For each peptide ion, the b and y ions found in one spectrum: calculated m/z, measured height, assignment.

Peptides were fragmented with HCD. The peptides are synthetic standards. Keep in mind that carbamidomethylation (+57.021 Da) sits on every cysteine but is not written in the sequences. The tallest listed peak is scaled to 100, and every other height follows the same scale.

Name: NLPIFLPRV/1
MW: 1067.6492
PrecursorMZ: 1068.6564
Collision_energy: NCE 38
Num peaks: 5
228.134 51 b2+
325.187 100 b3+
371.240 47 y3+
438.271 54 b4+
585.340 25 b5+

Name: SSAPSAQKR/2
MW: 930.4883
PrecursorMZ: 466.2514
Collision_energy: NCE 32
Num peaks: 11
175.071 17 b2+
175.119 23 y1+
295.174 7 y5++
303.214 5 y2+
343.701 92 y6++
379.219 17 y7++
422.735 7 y8++
502.310 12 y4+
589.342 33 y5+
686.394 100 y6+
757.432 14 y7+

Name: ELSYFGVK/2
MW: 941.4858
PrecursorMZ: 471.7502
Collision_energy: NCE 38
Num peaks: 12
147.113 66 y1+
225.639 1 y4++
243.134 6 b2+
246.181 27 y2+
303.203 83 y3+
307.171 1 y5++
330.166 1 b3+
350.687 1 y6++
450.271 100 y4+
613.334 21 y5+
700.366 48 y6+
813.451 2 y7+

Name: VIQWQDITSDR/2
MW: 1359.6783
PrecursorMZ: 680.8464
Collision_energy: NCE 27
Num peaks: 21
175.119 7 y1+
213.160 35 b2+
290.146 4 y2+
341.218 60 b3+
377.178 17 y3+
417.701 3 y7++
478.226 44 y4+
510.741 4 y8++
527.298 9 b4+
574.770 44 y9++
591.310 18 y5+
631.312 9 y10++
655.356 4 b5+
706.337 45 y6+
770.383 4 b6+
834.395 52 y7+
883.467 2 b7+
984.515 1 b8+
1020.474 100 y8+
1148.533 44 y9+
1261.617 2 y10+